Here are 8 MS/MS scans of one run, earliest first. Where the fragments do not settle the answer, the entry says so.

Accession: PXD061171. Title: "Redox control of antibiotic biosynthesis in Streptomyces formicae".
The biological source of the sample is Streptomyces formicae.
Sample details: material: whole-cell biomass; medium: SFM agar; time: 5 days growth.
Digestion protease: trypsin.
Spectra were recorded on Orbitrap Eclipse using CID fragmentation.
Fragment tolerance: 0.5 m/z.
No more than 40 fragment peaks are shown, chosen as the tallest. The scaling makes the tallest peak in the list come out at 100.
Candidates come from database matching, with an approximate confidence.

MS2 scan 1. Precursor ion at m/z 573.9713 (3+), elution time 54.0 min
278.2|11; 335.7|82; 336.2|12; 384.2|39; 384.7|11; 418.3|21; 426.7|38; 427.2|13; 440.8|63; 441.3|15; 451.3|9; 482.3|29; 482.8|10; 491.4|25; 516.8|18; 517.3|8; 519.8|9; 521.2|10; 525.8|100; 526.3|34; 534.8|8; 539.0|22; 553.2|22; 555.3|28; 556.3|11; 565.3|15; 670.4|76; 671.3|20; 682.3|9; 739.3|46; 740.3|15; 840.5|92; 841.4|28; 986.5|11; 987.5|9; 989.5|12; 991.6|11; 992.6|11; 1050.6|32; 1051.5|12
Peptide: [+304.2071]-IHDPITGEQYSR (0.99)
PTMs: a TMTpro tag on the N-terminus
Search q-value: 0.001
Specificity: one end was not made by the enzyme
Marked peaks: b2^2 278.2, b3^2 335.7, b4^2 384.2, b1 418.3, b5^2 440.8, b6-H2O^2 482.3, b6^2 491.4, y9-H2O^2 516.8, b7^2 519.8, y9^2 525.8, y4 553.2, b2 555.3, b2 isotope 556.3, b3 670.4, b3 isotope 671.3, y5 682.3, y6 739.3, y6 isotope 740.3, y7 840.5, y7 isotope 841.4, y9 1050.6, y9 isotope 1051.5

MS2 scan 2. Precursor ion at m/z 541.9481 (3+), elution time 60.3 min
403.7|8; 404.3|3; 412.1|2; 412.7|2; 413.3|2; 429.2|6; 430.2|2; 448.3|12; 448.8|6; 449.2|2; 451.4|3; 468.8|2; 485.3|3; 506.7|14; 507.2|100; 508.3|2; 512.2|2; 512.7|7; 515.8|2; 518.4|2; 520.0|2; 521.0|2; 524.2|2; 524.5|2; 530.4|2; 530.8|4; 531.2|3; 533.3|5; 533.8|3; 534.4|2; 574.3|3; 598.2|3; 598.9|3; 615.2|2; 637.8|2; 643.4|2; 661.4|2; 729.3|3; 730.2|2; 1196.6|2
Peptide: [+304.2071]-GIVSYANGEPQNA (0.90)
PTMs: a TMTpro tag on the N-terminus
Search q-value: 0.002
Specificity: one end was not made by the enzyme
Marked peaks: y4 429.2, y4 isotope 430.2, b6^2 448.3, b8^2 533.8, b3 574.3, y7 729.3

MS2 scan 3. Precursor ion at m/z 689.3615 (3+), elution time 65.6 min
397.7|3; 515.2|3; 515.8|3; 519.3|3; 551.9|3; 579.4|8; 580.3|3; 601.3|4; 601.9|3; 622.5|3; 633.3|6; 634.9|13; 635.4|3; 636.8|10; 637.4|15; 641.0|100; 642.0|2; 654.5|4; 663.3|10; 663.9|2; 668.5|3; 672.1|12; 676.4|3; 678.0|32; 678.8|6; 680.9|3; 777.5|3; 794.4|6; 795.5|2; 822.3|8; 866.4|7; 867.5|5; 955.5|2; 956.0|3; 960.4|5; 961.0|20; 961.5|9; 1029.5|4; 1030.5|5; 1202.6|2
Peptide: [+304.2071]-VAFDEYGDATNK[+304.2071]Q (0.90)
PTMs: a TMTpro tag on the N-terminus and a TMTpro tag on K12
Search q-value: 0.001
Specificity: one end was not made by the enzyme
Marked peaks: y4^2 397.7, b6^2 515.2, y7^2 519.3, y2 579.4, y2 isotope 580.3, b3 622.5, b9^2 636.8, y3-NH3 676.4, y4-NH3 777.5, y4 794.4, y4 isotope 795.5, b5 866.4, b5 isotope 867.5, b12^2 961.0, b6 1029.5

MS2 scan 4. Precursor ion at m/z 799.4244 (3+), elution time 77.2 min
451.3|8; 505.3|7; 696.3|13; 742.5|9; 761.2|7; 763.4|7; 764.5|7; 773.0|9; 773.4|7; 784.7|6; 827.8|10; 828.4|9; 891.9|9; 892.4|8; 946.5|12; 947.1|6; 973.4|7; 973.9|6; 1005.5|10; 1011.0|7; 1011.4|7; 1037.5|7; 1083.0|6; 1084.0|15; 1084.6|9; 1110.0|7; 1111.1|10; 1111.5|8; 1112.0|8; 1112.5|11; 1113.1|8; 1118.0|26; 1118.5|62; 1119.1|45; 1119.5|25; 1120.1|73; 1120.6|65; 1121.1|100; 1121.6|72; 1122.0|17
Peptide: [+304.2071]-AEAAQTEAQSVLEQYK[+304.2071] plus a sodium ion in place of a proton (+21.982 Da), site not determined (0.35); or other (0.65)
Marked peaks: y1 451.3, b2 505.3, y9^2 or b11^2 696.3, y3 742.5, y10^2 761.2, b13^2 827.8, b14^2 891.9, y14^2 946.5, b15^2 973.4, b7 1005.5, y15^2 1011.0

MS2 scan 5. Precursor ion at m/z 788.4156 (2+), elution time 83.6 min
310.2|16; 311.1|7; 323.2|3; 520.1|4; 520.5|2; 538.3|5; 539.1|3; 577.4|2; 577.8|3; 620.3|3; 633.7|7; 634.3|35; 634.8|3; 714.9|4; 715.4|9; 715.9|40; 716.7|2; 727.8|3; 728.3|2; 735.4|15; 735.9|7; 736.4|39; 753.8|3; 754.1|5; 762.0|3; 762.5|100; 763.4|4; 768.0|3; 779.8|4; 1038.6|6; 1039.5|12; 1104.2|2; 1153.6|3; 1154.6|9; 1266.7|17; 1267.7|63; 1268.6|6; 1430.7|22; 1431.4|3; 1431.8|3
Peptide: [+304.2071]-LQTDYIDIYQ (0.50); or other (0.50)
Marked peaks: y2 310.2, y4 538.3, y5-NH3 634.3, b4 762.5, b4 isotope 763.4, b6 1038.6, b7 1153.6, b8 1266.7

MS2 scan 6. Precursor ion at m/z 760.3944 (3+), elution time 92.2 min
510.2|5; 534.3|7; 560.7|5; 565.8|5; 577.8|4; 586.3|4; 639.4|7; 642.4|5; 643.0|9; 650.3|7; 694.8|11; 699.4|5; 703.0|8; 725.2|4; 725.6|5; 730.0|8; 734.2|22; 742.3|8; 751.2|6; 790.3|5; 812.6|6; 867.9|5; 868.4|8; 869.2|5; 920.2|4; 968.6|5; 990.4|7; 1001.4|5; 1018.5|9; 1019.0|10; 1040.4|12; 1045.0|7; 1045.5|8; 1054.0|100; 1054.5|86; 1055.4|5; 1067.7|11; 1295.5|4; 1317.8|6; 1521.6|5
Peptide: [+304.2071]-APILIGVVSYGDGC[+57.0215]GSQGAPG (0.90)
PTMs: a TMTpro tag on the N-terminus and carbamidomethylation on C14
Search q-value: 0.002
Specificity: one end was not made by the enzyme
Marked peaks: b3 586.3, b4 699.4, y9 790.3, b5 812.6, b7 968.6, b18^2 1019.0, b19-H2O^2 or b19-NH3^2 1045.5, b19^2 1054.0, b8 1067.7, b10 1317.8

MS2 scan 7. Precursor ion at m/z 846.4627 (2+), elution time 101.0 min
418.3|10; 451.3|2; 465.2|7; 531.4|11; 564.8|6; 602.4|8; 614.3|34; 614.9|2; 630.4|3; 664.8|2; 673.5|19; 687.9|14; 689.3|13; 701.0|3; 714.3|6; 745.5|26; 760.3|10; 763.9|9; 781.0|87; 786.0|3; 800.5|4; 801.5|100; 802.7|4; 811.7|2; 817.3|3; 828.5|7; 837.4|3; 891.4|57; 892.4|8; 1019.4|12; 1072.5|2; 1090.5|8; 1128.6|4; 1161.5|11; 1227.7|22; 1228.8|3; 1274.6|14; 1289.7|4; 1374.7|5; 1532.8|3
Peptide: [+304.2071]-IIAAQPDDVFDAL (0.99)
PTMs: a TMTpro tag on the N-terminus
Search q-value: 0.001
Specificity: one end was not made by the enzyme
Marked peaks: b1 418.3, y4 465.2, b2 531.4, b3 602.4, b4 673.5, b5 801.5, b5 isotope 802.7, p-H2O^2 837.4, y8 891.4, y8 isotope 892.4, y9 1019.4, y10-H2O 1072.5, y10 1090.5, b8 1128.6, y11 1161.5, b9 1227.7, b9 isotope 1228.8, y12 1274.6, b10 1374.7, a12 1532.8

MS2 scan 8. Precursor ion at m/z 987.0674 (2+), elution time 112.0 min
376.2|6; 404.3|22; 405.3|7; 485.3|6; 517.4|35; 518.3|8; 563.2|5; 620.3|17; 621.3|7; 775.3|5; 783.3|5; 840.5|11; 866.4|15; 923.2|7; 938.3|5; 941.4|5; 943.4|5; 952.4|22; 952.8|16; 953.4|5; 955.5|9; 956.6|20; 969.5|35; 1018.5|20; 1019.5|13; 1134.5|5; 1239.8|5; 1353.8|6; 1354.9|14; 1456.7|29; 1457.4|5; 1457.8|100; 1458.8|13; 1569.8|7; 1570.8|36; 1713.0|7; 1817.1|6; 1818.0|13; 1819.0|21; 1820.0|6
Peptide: [+304.2071]-VIPLLDAVIDSAAESR (0.70); or other (0.30)
Marked peaks: a1 376.2, b1 404.3, b1 isotope 405.3, b2 517.4, b2 isotope 518.3, y6 620.3, y6 isotope 621.3, b5 840.5, b6 955.5, y10 1018.5, y10 isotope 1019.5, b10 1353.8, y14 1456.7, y15 1569.8